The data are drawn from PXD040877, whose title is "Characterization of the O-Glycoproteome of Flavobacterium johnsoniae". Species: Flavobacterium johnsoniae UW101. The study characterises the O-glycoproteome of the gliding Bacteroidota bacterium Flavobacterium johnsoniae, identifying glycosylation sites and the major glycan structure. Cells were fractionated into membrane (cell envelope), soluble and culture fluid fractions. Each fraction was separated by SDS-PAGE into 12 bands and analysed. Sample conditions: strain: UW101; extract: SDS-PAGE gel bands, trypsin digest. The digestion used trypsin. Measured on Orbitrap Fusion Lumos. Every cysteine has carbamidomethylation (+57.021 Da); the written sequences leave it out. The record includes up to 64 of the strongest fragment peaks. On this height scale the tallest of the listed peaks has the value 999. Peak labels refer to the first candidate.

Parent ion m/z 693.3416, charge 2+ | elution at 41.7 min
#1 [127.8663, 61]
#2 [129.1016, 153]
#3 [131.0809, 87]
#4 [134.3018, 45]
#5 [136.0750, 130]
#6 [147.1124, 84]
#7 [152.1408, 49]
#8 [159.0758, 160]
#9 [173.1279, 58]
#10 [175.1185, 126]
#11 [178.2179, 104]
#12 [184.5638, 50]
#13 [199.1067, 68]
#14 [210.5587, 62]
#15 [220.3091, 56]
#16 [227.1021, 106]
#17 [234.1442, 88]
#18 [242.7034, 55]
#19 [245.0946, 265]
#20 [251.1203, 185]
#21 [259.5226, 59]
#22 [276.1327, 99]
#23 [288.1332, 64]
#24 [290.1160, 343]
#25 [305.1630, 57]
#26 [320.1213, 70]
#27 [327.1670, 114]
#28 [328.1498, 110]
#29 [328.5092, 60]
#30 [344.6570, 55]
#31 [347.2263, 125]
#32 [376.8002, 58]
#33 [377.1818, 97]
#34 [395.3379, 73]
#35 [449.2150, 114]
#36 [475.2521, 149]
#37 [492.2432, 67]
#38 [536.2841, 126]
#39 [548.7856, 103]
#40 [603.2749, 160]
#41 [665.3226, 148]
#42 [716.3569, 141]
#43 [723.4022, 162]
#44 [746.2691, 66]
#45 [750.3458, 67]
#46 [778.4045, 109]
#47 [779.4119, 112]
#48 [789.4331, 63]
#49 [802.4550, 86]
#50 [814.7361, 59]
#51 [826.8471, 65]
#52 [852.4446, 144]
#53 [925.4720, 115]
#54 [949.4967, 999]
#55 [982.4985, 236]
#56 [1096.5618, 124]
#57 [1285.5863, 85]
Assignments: 147.1124 y1+ | 234.1442 y2+ | 347.2263 y3+ | 723.4022 y6+ | 852.4446 y7+ | 949.4967 y8+ | 475.2521 y8++ | 1096.5618 y9+ | 548.7856 y9++ | 159.0758 b2+ | 290.1160 b3+ | 129.1016 y1-H2O+ | 131.0809 a2+ | 328.1498 internal PET | 377.1818 internal TFQ | 603.2749 internal PETFQ | 716.3569 internal PETFQI
Putative IDs:
#1 SAMFPETFQISK	very high
PTMs: none | Precursor error: -0.8 ppm | Matched intensity: 47% | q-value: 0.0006 | Source protein: AsmA family protein (Fjoh_3185, A5FF12) | Order not shown by the fragments: S1-A2, T7-Q9